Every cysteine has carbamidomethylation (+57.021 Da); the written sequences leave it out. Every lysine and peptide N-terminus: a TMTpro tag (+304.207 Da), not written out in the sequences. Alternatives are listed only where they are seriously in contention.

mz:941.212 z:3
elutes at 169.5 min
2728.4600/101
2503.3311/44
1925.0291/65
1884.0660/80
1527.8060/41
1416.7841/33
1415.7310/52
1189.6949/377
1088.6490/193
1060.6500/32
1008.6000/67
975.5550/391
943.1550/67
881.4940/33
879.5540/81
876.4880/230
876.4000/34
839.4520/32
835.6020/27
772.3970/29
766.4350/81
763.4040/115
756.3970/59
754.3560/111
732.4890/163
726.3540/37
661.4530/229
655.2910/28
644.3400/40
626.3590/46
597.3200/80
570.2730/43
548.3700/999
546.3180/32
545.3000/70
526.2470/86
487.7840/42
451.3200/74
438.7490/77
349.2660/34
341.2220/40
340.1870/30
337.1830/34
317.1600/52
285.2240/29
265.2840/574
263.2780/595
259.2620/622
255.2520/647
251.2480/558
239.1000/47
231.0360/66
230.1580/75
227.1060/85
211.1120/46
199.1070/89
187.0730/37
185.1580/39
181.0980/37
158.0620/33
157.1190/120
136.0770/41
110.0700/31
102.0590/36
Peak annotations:
* 451.3200 = y1
* 548.3700 = y2
* 661.4530 = y3
* 732.4890 = y4
* 879.5540 = y5
* 1008.6000 = y6
* 763.4040 = b4
* 876.4880 = b5
* 975.5550 = b6
* 1088.6490 = b7
* 1189.6949 = b8
* 1925.0291 = b15-H2O
* 1060.6500 = a7
* 340.1870 = internal PEL
* 526.2470 = internal PELEG
Candidates: {"LGCQIVLTPELEGVEFALPK": "90%"}
PTMs: only the fixed ones; Intensity explained: 37%; Observed mass: 2820.614 Da; Order taken from the database: L1-Q4, P9-V14

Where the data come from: Biological source: Cricetulus griseus. Experimental condition: run type: fraction series; strain: CHO-K1 GS; material: cells; extract: tryptic peptides, high pH reversed-phase fraction; fraction: fraction 3. Proteins were proteolysed with trypsin. Run on timsTOF Pro.